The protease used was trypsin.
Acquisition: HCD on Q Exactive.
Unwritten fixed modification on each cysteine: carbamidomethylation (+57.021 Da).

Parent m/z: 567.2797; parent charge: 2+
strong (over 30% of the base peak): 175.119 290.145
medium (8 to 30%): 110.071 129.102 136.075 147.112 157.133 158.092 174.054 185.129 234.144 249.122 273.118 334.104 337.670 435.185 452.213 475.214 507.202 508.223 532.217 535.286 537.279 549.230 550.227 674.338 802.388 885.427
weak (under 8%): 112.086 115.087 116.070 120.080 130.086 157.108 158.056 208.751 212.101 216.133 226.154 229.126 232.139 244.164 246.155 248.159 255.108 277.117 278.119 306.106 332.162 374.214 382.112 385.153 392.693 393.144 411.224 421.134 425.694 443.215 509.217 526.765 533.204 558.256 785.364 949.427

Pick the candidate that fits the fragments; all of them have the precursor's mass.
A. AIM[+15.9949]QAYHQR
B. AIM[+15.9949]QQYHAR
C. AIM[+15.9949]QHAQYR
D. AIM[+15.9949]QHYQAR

D

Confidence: 99%
Fragment annotation: 175.119 -> y1; 157.133 -> a2; 110.071 -> H immonium; 674.338 -> y5; 537.279 -> y4; 885.427 -> y7-CH4SO; 802.388 -> y6; 185.129 -> b2; 136.075 -> Y immonium; 158.092 -> y1-NH3; 475.214 -> y7²⁺; 337.670 -> y5²⁺; 443.215 -> y7-CH4SO²⁺; 374.214 -> y3; 112.086 -> R-NH3 immonium; 332.162 -> b3; 246.155 -> y2; 785.364 -> y6-NH3; 157.108 -> y1-H2O; 229.126 -> y2-NH3; 949.427 -> y7